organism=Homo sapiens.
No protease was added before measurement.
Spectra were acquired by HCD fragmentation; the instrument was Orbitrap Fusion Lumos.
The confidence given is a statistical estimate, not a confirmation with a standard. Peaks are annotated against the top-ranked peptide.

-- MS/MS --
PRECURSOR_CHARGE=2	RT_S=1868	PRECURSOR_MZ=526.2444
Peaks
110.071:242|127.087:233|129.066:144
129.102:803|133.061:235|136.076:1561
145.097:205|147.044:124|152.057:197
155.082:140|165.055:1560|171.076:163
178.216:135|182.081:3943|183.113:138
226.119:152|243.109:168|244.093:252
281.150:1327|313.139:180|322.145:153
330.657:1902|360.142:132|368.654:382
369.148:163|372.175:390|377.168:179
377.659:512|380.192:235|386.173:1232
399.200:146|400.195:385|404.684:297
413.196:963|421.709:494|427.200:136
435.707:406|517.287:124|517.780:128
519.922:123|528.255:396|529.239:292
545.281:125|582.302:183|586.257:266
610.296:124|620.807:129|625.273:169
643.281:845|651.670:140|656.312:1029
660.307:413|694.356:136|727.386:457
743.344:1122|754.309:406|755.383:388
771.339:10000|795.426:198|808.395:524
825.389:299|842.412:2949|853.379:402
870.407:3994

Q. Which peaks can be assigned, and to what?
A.
ion	m/z
y1	182.08
y2	281.15
y7	808.40
b2	244.09
b3	400.20
b4	529.24
b5	586.26
b6	643.28
b6++	322.15
b7	771.34
b7++	386.17
b8	870.41
b8++	435.71
b6-H2O	625.27
b6-H2O++	313.14
b7-NH3	754.31
b7-H2O++	377.17
b7-NH3++	377.66
b8-NH3	853.38
a7	743.34
a8	842.41
GGQ internal	243.11
imm Y	136.08

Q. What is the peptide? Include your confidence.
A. DQREGGQVY [very high, 99%]

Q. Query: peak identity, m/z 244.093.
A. m/z 244.093 is identified as b2, representing the first 2 residues (DQ), charge 1+.

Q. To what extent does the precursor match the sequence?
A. theoretical_mz=526.2438; error=+1.1 ppm.

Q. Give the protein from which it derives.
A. Proteasome subunit beta type-9 (PSMB9, P28065), residues 124 to 132.

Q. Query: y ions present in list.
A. y1, y2 and y7.